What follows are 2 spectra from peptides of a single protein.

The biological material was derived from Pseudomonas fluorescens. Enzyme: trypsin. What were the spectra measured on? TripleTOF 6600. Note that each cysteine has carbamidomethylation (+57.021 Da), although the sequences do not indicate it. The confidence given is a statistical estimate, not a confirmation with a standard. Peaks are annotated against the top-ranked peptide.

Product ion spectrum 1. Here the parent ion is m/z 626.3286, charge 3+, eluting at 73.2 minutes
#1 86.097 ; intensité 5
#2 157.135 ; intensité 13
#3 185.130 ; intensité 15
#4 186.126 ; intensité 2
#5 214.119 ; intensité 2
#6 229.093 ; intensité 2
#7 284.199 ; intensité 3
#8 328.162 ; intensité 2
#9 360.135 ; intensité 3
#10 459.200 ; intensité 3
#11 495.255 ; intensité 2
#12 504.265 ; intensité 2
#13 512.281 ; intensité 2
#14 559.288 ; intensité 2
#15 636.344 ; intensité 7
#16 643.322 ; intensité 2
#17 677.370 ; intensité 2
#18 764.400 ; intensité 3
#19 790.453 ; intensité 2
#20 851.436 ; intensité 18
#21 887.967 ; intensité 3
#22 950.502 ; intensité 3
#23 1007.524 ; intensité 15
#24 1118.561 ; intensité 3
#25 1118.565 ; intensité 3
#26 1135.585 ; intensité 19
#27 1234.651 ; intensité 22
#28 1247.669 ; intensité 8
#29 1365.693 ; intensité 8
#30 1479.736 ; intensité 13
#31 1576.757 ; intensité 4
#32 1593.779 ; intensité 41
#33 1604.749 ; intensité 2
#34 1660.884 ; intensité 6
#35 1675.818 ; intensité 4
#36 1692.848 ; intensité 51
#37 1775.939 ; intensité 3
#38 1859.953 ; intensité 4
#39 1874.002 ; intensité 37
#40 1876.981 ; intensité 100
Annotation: y5 at 636.34, y6 +Q at 764.40, y7 +S at 851.44, y8 +V at 950.50, y9 +G at 1007.52, y9++ at 504.27, y10 +Q at 1135.59, y11 +V at 1234.65, y12 +M at 1365.69, y13 +N at 1479.74, y14 +N at 1593.78, y15 +V at 1692.85, b2 +AL at 185.13, b3 +V at 284.20, b5 +NN at 512.28, b6 +M at 643.32, y10-NH3 at 1118.56, y10-H2O++ at 559.29, y14-NH3 at 1576.76, y15-NH3 at 1675.82, b5-NH3 at 495.26, a2 at 157.14, internal VN at 214.12, internal NN at 229.09, internal VNN at 328.16, internal NNM at 360.14, internal VNNM at 459.20, imm L/I at 86.10
Sequence: ALVNNMVQGVSQGFERK (confidence 99%)

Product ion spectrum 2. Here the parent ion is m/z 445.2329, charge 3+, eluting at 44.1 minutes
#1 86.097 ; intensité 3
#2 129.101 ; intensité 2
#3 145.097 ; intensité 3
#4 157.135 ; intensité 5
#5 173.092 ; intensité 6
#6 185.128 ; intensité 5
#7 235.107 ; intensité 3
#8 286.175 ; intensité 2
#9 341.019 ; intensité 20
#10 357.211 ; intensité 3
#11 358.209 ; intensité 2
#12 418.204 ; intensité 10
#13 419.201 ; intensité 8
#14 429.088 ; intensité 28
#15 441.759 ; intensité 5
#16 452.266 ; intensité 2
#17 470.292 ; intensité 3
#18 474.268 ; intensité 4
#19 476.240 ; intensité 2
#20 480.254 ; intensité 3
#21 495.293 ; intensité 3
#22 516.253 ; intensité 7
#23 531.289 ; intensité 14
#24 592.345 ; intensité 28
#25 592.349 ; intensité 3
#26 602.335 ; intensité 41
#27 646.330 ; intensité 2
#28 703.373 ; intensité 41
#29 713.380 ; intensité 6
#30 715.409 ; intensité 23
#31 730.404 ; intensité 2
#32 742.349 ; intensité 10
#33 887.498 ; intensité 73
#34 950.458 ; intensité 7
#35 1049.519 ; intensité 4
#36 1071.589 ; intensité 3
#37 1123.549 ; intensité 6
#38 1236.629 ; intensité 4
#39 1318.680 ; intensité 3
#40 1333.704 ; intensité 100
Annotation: y4 at 495.29, y5 +P at 592.35, y9 at 1071.59, b3 +DFR at 419.20, b4 +P at 516.25, b6 +PE at 742.35, y1-H2O at 129.10, y6-H2O at 703.37, a2 at 235.11, internal RPPE at 480.25
Sequence: DFRPPEPYKGK (confidence 99%)

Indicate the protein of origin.
Large ribosomal subunit protein uL6 (rplF, Q3K603).

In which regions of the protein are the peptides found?
ALVNNMVQGVSQGFERK (70-86), DFRPPEPYKGK (150-160).

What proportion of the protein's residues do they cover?
The covered part amounts to 28 of 177 residues (16%).